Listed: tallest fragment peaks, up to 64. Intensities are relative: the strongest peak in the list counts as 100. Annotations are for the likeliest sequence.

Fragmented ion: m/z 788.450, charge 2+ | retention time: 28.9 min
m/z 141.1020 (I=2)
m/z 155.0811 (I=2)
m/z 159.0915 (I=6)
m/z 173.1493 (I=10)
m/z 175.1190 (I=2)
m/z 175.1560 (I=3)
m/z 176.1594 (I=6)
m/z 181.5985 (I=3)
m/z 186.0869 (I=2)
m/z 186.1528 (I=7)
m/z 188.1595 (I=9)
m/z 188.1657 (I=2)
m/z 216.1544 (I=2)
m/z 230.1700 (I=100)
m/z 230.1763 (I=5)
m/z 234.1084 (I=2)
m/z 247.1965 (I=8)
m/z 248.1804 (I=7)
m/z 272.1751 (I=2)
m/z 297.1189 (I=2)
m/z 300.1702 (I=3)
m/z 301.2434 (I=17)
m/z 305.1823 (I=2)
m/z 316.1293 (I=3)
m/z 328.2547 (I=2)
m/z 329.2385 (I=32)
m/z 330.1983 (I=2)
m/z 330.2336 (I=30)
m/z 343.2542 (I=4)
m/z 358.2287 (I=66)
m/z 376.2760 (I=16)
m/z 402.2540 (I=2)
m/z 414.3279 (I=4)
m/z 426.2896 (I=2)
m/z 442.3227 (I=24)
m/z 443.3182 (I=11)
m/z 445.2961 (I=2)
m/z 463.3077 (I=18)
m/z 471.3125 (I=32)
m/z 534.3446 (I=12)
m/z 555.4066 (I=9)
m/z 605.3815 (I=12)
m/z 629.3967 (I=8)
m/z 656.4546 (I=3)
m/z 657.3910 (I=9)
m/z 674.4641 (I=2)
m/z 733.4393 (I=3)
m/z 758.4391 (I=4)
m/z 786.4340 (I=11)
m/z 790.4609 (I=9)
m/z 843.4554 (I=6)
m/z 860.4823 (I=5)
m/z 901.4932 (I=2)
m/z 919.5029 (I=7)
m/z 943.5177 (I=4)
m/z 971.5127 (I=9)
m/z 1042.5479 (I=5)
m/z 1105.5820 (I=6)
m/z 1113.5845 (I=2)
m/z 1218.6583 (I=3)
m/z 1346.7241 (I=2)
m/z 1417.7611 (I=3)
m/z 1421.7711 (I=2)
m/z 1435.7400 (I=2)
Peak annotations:
230.1700,cleaved tag
358.2287,b1
471.3125,b2
330.2336,a1
463.3077,y2
376.2760,y1
534.3446,y3
605.3815,y4
443.3182,a2
786.4340,b4
790.4609,y6
657.3910,b3
971.5127,b6
629.3967,a3
919.5029,y7
843.4554,b5
1105.5820,y8
159.0915,immonium W
1042.5479,b7
943.5177,a6
758.4391,a4
733.4393,y5
316.1293,int(WE)
1218.6583,y9
300.1702,int(LW)
186.0869,int(GQ)
901.4932,y7-H2O
1113.5845,b8
272.1751,int(LW-CO)
445.2961,y2-H2O
Suggested sequence: (tmt)-QLWEGQAASK(tmt)
Posterior probability: 99%
PTMs: a TMT 6/10/11-plex tag on the N-terminus and a TMT 6/10/11-plex tag on K10; Molecular formula: C65[13C]8H116N16[15N]2O20; Theoretical neutral mass: 1574.8822 Da; Matched intensity: 68%; Bonds covered: 9 of 9; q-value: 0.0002; From protein: Spectrin repeat containing nuclear envelope protein 1 (Syne1, A0ABK0LEP2); Position in protein: 3227-3236

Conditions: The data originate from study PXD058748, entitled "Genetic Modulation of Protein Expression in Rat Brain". organism=Rattus norvegicus. Recorded for this sample: material: whole brain. Cleavage enzyme: trypsin. Fragmentation by HCD; spectra measured on Orbitrap Fusion.